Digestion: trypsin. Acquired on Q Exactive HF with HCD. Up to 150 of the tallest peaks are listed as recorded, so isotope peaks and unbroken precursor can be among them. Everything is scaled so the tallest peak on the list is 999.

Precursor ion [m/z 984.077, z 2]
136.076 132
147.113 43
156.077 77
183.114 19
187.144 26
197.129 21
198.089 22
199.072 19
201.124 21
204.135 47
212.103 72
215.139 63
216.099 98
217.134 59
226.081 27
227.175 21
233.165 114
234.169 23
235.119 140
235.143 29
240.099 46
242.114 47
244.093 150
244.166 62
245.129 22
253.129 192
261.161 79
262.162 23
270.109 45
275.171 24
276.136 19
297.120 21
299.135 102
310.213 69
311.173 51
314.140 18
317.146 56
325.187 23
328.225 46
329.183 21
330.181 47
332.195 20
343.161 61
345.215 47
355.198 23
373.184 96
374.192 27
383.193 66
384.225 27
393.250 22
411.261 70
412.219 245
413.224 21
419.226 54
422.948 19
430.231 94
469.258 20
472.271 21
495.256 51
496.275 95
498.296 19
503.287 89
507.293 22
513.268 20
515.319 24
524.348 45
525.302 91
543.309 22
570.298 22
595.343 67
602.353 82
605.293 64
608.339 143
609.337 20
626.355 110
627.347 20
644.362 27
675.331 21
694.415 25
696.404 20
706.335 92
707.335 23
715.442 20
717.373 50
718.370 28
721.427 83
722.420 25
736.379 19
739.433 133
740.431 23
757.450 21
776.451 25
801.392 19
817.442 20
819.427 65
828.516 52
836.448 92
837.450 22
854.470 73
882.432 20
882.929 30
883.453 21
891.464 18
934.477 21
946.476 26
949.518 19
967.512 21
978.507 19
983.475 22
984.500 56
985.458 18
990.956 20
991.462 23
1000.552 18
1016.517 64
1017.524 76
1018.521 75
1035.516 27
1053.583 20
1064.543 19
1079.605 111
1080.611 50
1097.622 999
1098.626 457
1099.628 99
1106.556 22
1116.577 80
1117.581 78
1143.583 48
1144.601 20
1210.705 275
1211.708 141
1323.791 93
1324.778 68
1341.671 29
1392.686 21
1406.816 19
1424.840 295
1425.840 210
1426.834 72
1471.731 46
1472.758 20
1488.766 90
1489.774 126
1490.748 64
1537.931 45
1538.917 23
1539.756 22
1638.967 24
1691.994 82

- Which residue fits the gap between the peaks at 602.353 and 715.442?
  gap=113.089; residue=leucine or isoleucine (L/I); residue mass=113.084

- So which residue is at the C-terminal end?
  Residue: lysine (K).

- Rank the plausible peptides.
  LSQTITLLPGDIIVTGTPK
Match probability: 0.99
Other contenders: n/a

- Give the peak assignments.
  147.113	y1
183.114	b2-H2O
187.144	int(TI-CO)
197.129	int(TI-H2O)
198.089	int(SQ-H2O)
201.124	b2
215.139	int(TI)
216.099	int(SQ)
227.175	int(LL)
244.166	y2
270.109	int(PGD)
299.135	int(SQT-H2O)
310.213	int(ITL-H2O)
311.173	b3-H2O
317.146	int(SQT)
328.225	int(ITL)
329.183	b3
345.215	y3
383.193	int(LPGD)
384.225	y4-H2O
412.219	b4-H2O
413.224	b4-H2O iso1
430.231	b4
496.275	int(PGDII)
503.287	y5
515.319	a5
525.302	b5-H2O
543.309	b5
595.343	int(PGDIIV)
602.353	y6
626.355	b6-H2O
644.362	b6
715.442	y7
739.433	b7-H2O
740.431	b7-H2O iso1
757.450	b7
828.516	y8
1079.605	y11-H2O
1080.611	y11-H2O iso1
1097.622	y11
1098.626	y11 iso1
1099.628	y11 iso2
1210.705	y12
1211.708	y12 iso1
1323.791	y13
1406.816	y14-H2O
1424.840	y14
1425.840	y14 iso1
1426.834	y14 iso2
1537.931	y15
1638.967	y16

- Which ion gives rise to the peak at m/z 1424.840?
  m/z 1424.840 is y14: the last 14 residues (TLLPGDIIVTGTPK), charge 1+.

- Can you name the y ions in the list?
  y1, y2, y3, y5, y6, y7, y8, y11, y12, y13, y14, y15 and y16.

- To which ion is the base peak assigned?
  mz=1097.622; ion=y11; description=the last 11 residues (PGDIIVTGTPK), charge 1+

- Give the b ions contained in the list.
  b2, b3, b4, b5, b6 and b7.